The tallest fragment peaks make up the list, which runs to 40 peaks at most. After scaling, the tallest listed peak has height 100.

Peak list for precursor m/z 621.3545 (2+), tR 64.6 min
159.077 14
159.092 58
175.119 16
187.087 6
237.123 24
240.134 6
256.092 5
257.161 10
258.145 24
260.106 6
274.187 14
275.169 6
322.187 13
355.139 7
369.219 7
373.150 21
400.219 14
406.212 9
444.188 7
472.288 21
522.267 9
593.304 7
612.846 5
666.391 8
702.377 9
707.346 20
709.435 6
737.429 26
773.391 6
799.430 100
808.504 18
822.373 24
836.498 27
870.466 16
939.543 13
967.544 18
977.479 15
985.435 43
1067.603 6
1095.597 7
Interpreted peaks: y2 = 275.17 | y3 = 406.21 | b6 = 666.39 | b7 = 737.43 | b7^2+ = 369.22 | b8 = 836.50 | b9 = 967.54 | b10 = 1095.60 | y2-18 = 257.16 | y2-17 = 258.15 | a7 = 709.44 | a8 = 808.50 | a9 = 939.54 | a10 = 1067.60 | precursor-17^2+ = 612.85
Peptide: RIPEGLAVMQK (0.99)
PTMs: none; Calculated monoisotopic mass: 1240.6962 Da; Explained intensity: 28%; Organism: Ruegeria pomeroyi; Measured neutral mass: 1240.694 Da; Order taken from the database: R1-L6

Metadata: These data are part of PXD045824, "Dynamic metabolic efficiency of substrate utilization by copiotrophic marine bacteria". Species listed for the study: Alteromonas macleodii and Ruegeria pomeroyi DSS-3. Proteolytic enzyme: trypsin. Data acquired on Orbitrap Fusion.